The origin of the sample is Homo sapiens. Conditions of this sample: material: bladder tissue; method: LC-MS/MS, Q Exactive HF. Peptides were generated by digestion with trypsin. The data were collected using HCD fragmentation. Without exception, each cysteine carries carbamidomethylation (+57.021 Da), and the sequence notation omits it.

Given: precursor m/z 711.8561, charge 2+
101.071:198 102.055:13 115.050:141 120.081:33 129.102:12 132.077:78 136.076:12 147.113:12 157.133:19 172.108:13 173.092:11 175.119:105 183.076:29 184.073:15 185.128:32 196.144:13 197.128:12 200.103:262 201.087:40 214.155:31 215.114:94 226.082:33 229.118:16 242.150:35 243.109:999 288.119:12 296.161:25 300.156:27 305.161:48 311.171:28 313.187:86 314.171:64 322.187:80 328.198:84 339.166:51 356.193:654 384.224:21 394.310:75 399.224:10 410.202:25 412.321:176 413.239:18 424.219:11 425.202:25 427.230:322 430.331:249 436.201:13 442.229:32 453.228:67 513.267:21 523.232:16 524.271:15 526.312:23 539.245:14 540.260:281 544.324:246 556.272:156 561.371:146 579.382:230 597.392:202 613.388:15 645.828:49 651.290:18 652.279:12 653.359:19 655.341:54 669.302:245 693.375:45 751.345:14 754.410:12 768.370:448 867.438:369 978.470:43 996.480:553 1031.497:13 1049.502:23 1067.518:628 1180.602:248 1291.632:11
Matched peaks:
101.071 → imm(Q)
102.055 → imm(E)
115.050 → b1
120.081 → imm(F)
157.133 → internal LA-CO
173.092 → internal AE-CO
175.119 → y1
183.076 → internal AE-H2O
185.128 → internal LA
201.087 → internal AE
214.155 → internal QL-CO
215.114 → a2
226.082 → b2-NH3
229.118 → internal EV
242.150 → internal QL
243.109 → b2
296.161 → internal LAE-H2O
300.156 → internal AEV
305.161 → y2-NH3
313.187 → internal QLA
314.171 → internal LAE
322.187 → y2
328.198 → a3
339.166 → b3-NH3
356.193 → b3
399.224 → internal AEVV
410.202 → b4-NH3
413.239 → internal LAEV
427.230 → b4
436.201 → y3-NH3
442.229 → internal QLAE
453.228 → y3
523.232 → y4-NH3
539.245 → b5-NH3
540.260 → y4
556.272 → b5
645.828 → y11-H2O++
651.290 → y5-H2O
652.279 → y5-NH3
655.341 → b6
669.302 → y5
751.345 → y6-NH3
754.410 → b7
768.370 → y6
867.438 → y7
978.470 → y8-H2O
996.480 → y8
1049.502 → y9-H2O
1067.518 → y9
1180.602 → y10
1291.632 → y11-NH3
Sequence: [Carbamyl]-AQLAEVVESMFR (99%)
Calculated monoisotopic mass: 1421.6973 Da
Mass error: +0.2 ppm
Intensity explained: 77%
Precursor neutral mass: 1421.698 Da
Residues the ladder does not order: none